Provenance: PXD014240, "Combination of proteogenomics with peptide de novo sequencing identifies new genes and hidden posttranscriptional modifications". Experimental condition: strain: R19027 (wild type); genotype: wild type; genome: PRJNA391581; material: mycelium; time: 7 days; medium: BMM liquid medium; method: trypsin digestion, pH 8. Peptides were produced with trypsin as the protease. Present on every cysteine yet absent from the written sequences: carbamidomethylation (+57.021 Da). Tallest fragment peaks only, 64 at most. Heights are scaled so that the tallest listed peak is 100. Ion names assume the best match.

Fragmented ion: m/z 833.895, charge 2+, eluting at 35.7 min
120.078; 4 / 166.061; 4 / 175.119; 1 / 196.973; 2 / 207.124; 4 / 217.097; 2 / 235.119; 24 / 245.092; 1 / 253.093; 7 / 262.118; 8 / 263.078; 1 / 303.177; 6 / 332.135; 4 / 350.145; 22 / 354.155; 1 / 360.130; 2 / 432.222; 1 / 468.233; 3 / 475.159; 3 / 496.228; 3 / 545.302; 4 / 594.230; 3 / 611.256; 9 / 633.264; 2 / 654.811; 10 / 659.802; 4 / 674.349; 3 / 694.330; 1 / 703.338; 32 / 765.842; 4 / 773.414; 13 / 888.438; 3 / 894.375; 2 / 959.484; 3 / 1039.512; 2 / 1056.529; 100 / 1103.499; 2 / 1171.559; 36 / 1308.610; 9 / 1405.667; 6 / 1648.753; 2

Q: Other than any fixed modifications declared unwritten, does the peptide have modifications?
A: No reportable modification.

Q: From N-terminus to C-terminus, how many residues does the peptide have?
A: 14 residues long.

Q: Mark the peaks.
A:
120.078 → imm. F
175.119 → y1
207.124 → PH-CO internal
235.119 → PH internal
245.092 → b2-NH3
253.093 → HD internal
262.118 → b2
303.177 → y2
350.145 → PHD internal
432.222 → y3
468.233 → a4
496.228 → b4
545.302 → y4
594.230 → b5-NH3
611.256 → b5
633.264 → PHDPAD internal
654.811 → y11^2
674.349 → y5
694.330 → y12-H2O^2
703.338 → y12^2
773.414 → y6
888.438 → y7
894.375 → b8
959.484 → y8
1039.512 → y9-NH3
1056.529 → y9
1171.559 → y10
1308.610 → y11
1405.667 → y12

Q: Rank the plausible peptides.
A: FNPHDPADVELEQR [firm, 99%]

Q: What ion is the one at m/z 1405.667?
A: You are looking at y12 at m/z 1405.667, which corresponds to the last 12 residues (PHDPADVELEQR), charge 1+.

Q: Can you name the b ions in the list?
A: b2, b4, b5 and b8.

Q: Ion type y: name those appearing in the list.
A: y1, y2, y3, y4, y5, y6, y7, y8, y9, y10, y11 and y12.

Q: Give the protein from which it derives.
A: SH3 domain-containing protein (SMACR_07376, A0A8S8ZRZ9), residues 994 to 1007.